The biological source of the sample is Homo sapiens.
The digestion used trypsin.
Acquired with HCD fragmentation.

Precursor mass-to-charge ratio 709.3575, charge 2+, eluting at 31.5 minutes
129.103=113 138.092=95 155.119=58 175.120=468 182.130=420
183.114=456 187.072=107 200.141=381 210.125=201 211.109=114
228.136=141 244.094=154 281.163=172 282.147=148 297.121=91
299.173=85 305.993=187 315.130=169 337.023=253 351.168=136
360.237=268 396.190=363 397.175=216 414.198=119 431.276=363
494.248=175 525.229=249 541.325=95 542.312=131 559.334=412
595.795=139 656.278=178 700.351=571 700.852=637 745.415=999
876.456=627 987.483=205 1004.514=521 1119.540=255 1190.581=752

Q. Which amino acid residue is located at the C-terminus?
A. Arginine (R).

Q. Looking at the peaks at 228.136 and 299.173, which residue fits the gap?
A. The distance between the peaks is 71.037, which fits the residue mass of alanine (A), 71.037.

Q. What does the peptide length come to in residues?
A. Peptide length = 12 residues.

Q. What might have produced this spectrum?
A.
1. QVADQMWQAGKR	high, 99%

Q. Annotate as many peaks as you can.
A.
ion	m/z
y6	745.415
y10	1190.581
prec-18(2+) M+1	700.852
y7	876.456
prec-18(2+)	700.351
y8	1004.514
y1	175.120
y5	559.334
a2	200.141
b4-18	396.190
y4	431.276
y3	360.237
y9	1119.540
b5-17	525.229
b4-17	397.175
y8-17	987.483
b2-18	210.125
b6-17	656.278
y8-17(2+)	494.248
b3-18	281.163
internal-ADQ	315.130
internal-DQ	244.094
b3-17	282.147
b2	228.136
y10(2+)	595.795
y5-17	542.312
b4	414.198
b2-17	211.109
internal-AD	187.072
b3	299.173

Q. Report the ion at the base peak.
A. The peak at m/z 745.415 belongs to y6, i.e. the last 6 residues (WQAGKR), charge 1+.

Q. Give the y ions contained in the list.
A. y1, y3, y4, y5, y6, y7, y8, y9 and y10.